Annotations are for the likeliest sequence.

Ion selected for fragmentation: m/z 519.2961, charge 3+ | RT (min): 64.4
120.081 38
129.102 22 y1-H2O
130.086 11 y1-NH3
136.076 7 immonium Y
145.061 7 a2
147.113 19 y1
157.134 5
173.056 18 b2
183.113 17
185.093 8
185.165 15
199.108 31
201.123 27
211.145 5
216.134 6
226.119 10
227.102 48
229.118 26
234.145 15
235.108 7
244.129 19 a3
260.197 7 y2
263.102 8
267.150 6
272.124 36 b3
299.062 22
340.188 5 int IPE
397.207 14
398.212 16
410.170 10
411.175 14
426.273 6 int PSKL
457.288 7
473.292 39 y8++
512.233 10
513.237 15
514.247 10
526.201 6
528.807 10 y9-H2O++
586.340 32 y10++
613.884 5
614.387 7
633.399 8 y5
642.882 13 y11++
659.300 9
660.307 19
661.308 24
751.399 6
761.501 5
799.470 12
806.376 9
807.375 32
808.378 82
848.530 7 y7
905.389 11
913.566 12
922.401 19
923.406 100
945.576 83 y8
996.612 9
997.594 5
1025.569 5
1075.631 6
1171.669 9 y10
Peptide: N(+0.98)GVIPEPSKLPYIK
Reliability: very strong
Mods: deamidation on N1; Formula: C73H118N16O21; Intensity explained: 32%; Measured neutral mass: 1554.866 Da; Residues whose order the peaks leave open: N1-G2, P5-E6, S8-K9, L10-Y12

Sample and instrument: The biological material was derived from Homo sapiens. The sample: strain: U2OS; treatment: untreated; time: 0 h; extract: His10-SUMO-2 conjugate purification (denaturing). Protein cleavage by trypsin. Fragmentation used: HCD.